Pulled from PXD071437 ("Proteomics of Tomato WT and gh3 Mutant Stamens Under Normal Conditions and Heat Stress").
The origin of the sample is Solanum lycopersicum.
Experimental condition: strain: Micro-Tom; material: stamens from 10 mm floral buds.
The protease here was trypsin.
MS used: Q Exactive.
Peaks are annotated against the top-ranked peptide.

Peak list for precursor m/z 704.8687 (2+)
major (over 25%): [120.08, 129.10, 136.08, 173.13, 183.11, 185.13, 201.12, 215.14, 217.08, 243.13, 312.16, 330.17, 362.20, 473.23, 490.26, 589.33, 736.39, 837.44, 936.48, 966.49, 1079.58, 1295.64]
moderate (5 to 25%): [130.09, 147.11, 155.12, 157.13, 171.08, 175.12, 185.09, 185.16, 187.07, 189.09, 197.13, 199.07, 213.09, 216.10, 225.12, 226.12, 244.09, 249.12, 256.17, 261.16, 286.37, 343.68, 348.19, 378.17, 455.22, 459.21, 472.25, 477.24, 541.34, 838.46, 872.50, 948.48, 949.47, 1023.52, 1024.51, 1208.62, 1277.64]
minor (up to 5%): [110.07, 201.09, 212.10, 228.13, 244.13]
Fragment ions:
y1 +K 147.11
y2 +N 261.16
y3 +T 362.20
y4 +Q 490.26
y5 +V 589.33
y6 +F 736.39
y7 +T 837.44
y8 +E 966.49
y9 +L 1079.58
y10 +E 1208.62
y11 +S 1295.64
b2 +IS 201.12
b3 +E 330.17
y1-H2O 129.10
y1-NH3 130.09
y2-NH3 244.13
y4-H2O 472.25
y4-NH3 473.23
y8-H2O 948.48
y8-NH3 949.47
y11-H2O 1277.64
b2-H2O 183.11
b3-H2O 312.16
a2 173.13
internal SE-CO 189.09
internal SE-H2O 199.07
internal EL-CO 215.14
internal TN 216.10
internal SE 217.08
internal EL-H2O 225.12
internal VQ 228.13
internal EL 243.13
internal TF 249.12
internal TFV 348.19
internal ETF 378.17
internal SELE 459.21
internal ETFV 477.24
imm(F) 120.08
Sequences that fit:
1. ISELETFVQTNK, probability 0.99
Molecular formula: C62H101N15O22; Error: -1.2 ppm; Bonds covered: 11 of 11; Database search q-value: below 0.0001; Taxon: Solanum lycopersicum; Observed mass: 1407.723 Da; Residues whose order the peaks leave open: none